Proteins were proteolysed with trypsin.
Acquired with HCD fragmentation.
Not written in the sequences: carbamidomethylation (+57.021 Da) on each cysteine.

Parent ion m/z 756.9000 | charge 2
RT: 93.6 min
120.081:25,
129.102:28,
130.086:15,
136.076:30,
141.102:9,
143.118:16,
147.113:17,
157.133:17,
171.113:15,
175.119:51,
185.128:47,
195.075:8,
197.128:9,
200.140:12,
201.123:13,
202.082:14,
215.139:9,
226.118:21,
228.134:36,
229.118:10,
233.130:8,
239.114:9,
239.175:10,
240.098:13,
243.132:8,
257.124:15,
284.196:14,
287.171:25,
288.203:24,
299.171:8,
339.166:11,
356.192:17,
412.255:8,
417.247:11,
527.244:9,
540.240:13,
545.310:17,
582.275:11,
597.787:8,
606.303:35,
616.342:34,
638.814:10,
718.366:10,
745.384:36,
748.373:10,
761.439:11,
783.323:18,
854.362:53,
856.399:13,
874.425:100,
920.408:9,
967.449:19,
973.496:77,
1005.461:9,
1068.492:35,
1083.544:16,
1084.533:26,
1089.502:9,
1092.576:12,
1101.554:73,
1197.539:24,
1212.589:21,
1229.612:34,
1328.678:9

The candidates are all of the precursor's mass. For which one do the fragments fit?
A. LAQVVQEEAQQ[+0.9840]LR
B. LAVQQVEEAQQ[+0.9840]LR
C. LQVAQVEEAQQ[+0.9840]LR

B, namely LAVQQVEEAQQ[+0.9840]LR. b and y ions matched in the spectrum: 11 for A, 14 for B and 10 for C.

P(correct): 0.95
Matched peaks:
internal AV-CO 143.118
a2 157.133
internal AV 171.113
y1 175.119
b2 185.128
internal VQ-CO 200.140
internal VE-CO 201.123
internal Q[+0.9840]L-CO 215.139
internal VQ 228.134
internal VE 229.118
internal Q[+0.9840]L 243.132
internal QQ 257.124
b3 284.196
y2 288.203
internal AVQ 299.171
internal VQQ 356.192
b4 412.255
y3 417.247
y4 545.310
y10-H2O^2+ 606.303
y5 616.342
y6 745.384
y7 874.425
y8 973.496
y9-H2O 1083.544
y9-NH3 1084.533
y9 1101.554
y10-NH3 1212.589
y10 1229.612
y11 1328.678